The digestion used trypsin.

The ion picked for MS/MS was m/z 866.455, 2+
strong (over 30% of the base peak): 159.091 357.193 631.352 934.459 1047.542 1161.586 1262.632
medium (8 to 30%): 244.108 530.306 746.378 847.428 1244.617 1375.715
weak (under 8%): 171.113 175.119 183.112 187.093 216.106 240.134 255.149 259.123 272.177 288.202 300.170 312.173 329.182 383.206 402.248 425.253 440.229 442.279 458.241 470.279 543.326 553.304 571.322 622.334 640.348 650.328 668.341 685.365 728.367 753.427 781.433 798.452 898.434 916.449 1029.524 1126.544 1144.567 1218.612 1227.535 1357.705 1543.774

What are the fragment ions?
175.119 [y1] | 288.202 [y2] | 402.248 [y3] | 530.306 [y5] | 631.352 [y6] | 746.378 [y7] | 847.428 [y8] | 934.459 [y9] | 1047.542 [y10] | 1161.586 [y11] | 1262.632 [y12] | 1375.715 [y13] | 171.113 [b2] | 357.193 [b3] | 470.279 [b4] | 571.322 [b5] | 685.365 [b6] | 798.452 [b7] | 728.367 [y7-18] | 916.449 [y9-18] | 1029.524 [y10-18] | 1144.567 [y11-17] | 1244.617 [y12-18] | 1357.705 [y13-18] | 1543.774 [y14-18] | 668.341 [b6-17] | 442.279 [a4] | 543.326 [a5] | 244.108 [int. GW] | 272.177 [int. WL-28] | 300.170 [int. WL] | 329.182 [int. LTN] | 458.241 [int. GWLT] | 159.091 [imm. W]

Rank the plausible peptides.
LGWLTNLSTDTGANLR
Est. probability: 99%
Runners-up: none in contention

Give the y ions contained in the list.
y1, y2, y3, y5, y6, y7, y8, y9, y10, y11, y12 and y13.